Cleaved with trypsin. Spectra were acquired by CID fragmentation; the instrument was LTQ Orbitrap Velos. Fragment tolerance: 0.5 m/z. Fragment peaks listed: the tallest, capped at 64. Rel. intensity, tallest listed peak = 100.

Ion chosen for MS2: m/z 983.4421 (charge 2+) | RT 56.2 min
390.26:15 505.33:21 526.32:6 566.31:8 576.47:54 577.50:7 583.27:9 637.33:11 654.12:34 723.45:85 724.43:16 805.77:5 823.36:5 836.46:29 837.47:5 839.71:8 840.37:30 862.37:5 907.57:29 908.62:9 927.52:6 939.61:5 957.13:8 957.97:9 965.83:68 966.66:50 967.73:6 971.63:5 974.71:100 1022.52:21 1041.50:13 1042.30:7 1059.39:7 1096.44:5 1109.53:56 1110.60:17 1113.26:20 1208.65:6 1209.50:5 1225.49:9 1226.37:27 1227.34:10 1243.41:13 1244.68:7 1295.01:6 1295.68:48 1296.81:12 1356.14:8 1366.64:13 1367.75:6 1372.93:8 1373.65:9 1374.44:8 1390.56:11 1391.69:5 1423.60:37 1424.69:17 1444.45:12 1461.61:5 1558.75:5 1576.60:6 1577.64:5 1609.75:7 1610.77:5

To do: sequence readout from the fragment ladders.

The precursor is at m/z 983.4421, its charge is 2+, and its neutral mass is 1964.870 Da.

y ladder, starting at 19.018 for water plus a proton, read from the C-terminus:
y? 390.26: +371.24 = a gap, left open
y? 505.33: +115.07 = D
y? 576.47: +71.14 = A
y? 723.45: +146.98 = F
y? 836.46: +113.01 = L/I
y? 907.57: +71.11 = A
y? 1022.52: +114.95 = D
y? 1109.53: +87.01 = S
y? 1295.68: +186.15 = W
y? 1366.64: +70.96 = A
y? 1423.60: +56.96 = G
y? 1609.75: +186.15 = W
Mass difference, last y ion to MH+: 356.13 = a gap, left open

b fragments, read from the N-terminus, starting with one proton (1.007):
b? 1059.39: +1058.38 = a gap, left open
b? 1390.56: +331.17 = a gap, left open
b? 1461.61: +71.05 = A
b? 1576.60: +114.99 = D
Gap from the last b ion to MH+ - H2O: 371.27 = a gap, left open

Partial sequence: <356.13>WGAWSDALFAD<371.24>. Mass does not tell L from I, so L stands for either.

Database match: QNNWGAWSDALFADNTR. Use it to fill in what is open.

356.13 = QNN (calculated 356.144)
371.24 = NTR (calculated 371.192)
Peptide mass: 1964.877 Da (calculated).

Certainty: 99%
Explained peaks: 390.26 -> y3, 505.33 -> y4, 526.32 -> b4-NH3, 576.47 -> y5, 577.50 -> y5 iso1, 583.27 -> b5-NH3, 723.45 -> y6, 724.43 -> y6 iso1, 836.46 -> y7, 837.47 -> y7 iso1, 840.37 -> b7-NH3, 862.37 -> y15^2, 907.57 -> y8, 908.62 -> y8 iso1, 927.52 -> b8-NH3, 974.71 -> prec-H2O^2, 1022.52 -> y9, 1041.50 -> b9-H2O, 1059.39 -> b9, 1109.53 -> y10, 1110.60 -> y10 iso1, 1225.49 -> b11-H2O, 1295.68 -> y11, 1296.81 -> y11 iso1, 1366.64 -> y12, 1367.75 -> y12 iso1, 1373.65 -> b12-NH3, 1390.56 -> b12, 1391.69 -> b12 iso1, 1423.60 -> y13, 1424.69 -> y13 iso1, 1461.61 -> b13, 1558.75 -> b14-H2O, 1576.60 -> b14, 1577.64 -> b14 iso1, 1609.75 -> y14, 1610.77 -> y14 iso1